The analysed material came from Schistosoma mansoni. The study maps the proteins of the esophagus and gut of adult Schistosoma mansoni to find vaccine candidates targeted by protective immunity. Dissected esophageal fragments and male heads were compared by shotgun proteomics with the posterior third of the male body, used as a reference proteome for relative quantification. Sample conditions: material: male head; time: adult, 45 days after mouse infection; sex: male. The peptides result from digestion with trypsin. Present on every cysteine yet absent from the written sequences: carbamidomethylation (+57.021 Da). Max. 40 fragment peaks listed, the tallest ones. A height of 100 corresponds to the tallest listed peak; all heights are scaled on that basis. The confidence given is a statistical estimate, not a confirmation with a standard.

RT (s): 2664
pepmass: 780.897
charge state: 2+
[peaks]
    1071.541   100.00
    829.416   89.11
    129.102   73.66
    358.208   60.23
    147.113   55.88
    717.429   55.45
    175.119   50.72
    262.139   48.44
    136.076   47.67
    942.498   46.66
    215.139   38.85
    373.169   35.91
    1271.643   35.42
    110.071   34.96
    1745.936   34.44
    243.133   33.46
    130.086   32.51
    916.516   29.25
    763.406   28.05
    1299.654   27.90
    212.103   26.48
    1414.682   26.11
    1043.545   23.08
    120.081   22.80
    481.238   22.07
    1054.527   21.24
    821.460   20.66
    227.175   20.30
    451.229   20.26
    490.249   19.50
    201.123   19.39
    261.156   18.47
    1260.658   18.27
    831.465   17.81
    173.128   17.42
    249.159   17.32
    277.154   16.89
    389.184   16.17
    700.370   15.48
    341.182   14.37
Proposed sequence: RSQQSLELEVEDK, probability 99%
PTMs: none
Elemental formula: C64H109N19O26
Monoisotopic mass: 1559.7791 Da
Matched intensity: 52%
Cleavages seen: 6 of 12
Protein match: Mitochondrial-processing peptidase subunit beta (A0A3Q0KC72)
Neutral mass: 1559.779 Da
Order taken from the database: R1-L6, V10-E11
Matched peaks: y1-H2O at 129.102 | y1-NH3 at 130.086 | y1 at 147.113 | SL-CO internal at 173.128 | SL internal at 201.123 | LE-CO internal at 215.139 | LE internal at 243.133 | y2 at 262.139 | y3-H2O at 373.169 | y4 at 490.249 | b6 at 700.370 | b7 at 829.416 | b8 at 942.498 | a9 at 1043.545 | b9 at 1071.541 | b11 at 1299.654 | b12 at 1414.682